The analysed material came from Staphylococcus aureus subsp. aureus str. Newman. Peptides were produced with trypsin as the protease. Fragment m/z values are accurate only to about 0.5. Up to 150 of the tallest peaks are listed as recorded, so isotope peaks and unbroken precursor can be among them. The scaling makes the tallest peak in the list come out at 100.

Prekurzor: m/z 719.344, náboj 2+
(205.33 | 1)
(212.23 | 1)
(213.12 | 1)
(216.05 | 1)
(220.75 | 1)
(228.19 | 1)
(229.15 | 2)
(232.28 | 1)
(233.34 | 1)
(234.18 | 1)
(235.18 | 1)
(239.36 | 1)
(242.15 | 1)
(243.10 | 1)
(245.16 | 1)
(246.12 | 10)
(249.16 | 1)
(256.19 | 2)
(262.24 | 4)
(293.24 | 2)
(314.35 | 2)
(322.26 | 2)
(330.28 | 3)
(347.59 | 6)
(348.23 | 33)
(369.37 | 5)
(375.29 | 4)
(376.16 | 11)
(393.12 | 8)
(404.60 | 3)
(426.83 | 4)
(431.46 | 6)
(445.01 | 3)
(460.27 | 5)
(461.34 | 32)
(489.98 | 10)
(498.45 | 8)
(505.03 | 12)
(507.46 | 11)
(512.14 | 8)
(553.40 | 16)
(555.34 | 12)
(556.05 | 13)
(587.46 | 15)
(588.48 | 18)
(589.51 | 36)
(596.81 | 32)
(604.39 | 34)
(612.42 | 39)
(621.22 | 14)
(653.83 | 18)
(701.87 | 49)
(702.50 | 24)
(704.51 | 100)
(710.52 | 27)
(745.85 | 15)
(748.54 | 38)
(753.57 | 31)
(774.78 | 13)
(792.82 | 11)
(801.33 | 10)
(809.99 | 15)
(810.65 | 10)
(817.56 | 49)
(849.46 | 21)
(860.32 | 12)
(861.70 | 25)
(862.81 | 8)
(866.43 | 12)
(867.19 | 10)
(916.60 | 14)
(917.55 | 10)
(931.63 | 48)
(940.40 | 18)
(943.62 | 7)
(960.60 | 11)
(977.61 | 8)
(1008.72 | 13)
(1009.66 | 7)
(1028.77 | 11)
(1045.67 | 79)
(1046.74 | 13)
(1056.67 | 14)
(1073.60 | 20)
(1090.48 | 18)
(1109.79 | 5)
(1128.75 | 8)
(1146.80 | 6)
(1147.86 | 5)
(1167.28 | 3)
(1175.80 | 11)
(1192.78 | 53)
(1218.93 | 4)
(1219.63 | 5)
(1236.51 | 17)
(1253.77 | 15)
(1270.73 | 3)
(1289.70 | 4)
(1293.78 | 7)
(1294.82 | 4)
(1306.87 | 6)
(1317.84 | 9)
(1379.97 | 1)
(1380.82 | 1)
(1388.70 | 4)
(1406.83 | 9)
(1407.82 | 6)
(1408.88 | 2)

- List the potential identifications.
  1. MNFNNLDQLYR(+10.01) (99%)

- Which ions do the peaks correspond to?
  m/z 228.19: b2-H2O
m/z 229.15: b2-NH3
m/z 246.12: b2
m/z 330.28: y2-H2O
m/z 348.23: y2
m/z 375.29: b3-H2O
m/z 376.16: b3-NH3
m/z 461.34: y3
m/z 507.46: b4
m/z 589.51: y4
m/z 596.81: y9^2
m/z 621.22: b5
m/z 704.51: y5
m/z 710.52: p-H2O^2
m/z 817.56: y6
m/z 849.46: b7
m/z 931.63: y7
m/z 960.60: b8-NH3
m/z 977.61: b8
m/z 1045.67: y8
m/z 1046.74: y8 isotope
m/z 1073.60: b9-NH3
m/z 1090.48: b9
m/z 1192.78: y9
m/z 1253.77: b10
m/z 1289.70: y10-NH3
m/z 1306.87: y10

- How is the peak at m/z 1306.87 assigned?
  You are looking at y10 at m/z 1306.87, which corresponds to the last 10 residues (NFNNLDQLYR), charge 1+.

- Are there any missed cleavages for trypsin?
  None were missed.

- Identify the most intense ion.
  The peak at m/z 704.51 is y5: the last 5 residues (DQLYR), charge 1+.